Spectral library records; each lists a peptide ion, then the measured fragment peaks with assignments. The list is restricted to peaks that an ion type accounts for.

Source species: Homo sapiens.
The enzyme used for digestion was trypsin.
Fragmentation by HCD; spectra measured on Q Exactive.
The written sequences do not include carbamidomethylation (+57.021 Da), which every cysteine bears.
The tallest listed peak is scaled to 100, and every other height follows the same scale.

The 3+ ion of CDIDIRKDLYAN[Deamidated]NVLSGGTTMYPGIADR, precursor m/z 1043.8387
133.043 / 6 a1
136.076 / 11 immonium Y
175.119 / 22 y1
230.077 / 10 N[Deamidated]N internal
276.065 / 30 b2
301.114 / 4 AN[Deamidated]N internal
329.145 / 9 N[Deamidated]NV internal
361.154 / 6 a3
361.182 / 11 y3
389.149 / 13 b3
400.182 / 4 AN[Deamidated]NV internal
504.175 / 22 b4
531.288 / 7 y5
611.314 / 5 y6-NH3
628.340 / 80 y6
682.337 / 6 b11++
730.844 / 6 b12-H2O++
739.850 / 33 b12++
773.357 / 8 b6
787.865 / 5 b13-H2O++
788.357 / 9 b13-NH3++
791.404 / 34 y7
796.871 / 20 b13++
837.398 / 4 b14-H2O++
837.896 / 9 b14-NH3++
846.406 / 20 b14++
894.436 / 5 b15-NH3++
901.455 / 5 b7
902.947 / 10 b15++
922.444 / 25 y8
946.465 / 5 b16++
1016.482 / 11 b8
1023.491 / 28 y9
1037.835 / 5 precursor-H2O+++
1124.540 / 16 y10
1129.566 / 11 b9
1181.561 / 23 y11
1238.582 / 58 y12
1292.630 / 11 b10
1307.604 / 8 y13-H2O
1325.615 / 100 y13
1363.668 / 13 b11
1438.698 / 43 y14
1478.695 / 9 b12
1537.766 / 7 y15
1592.737 / 4 b13
1651.812 / 14 y16
1766.839 / 5 y17
Match confidence: 0.99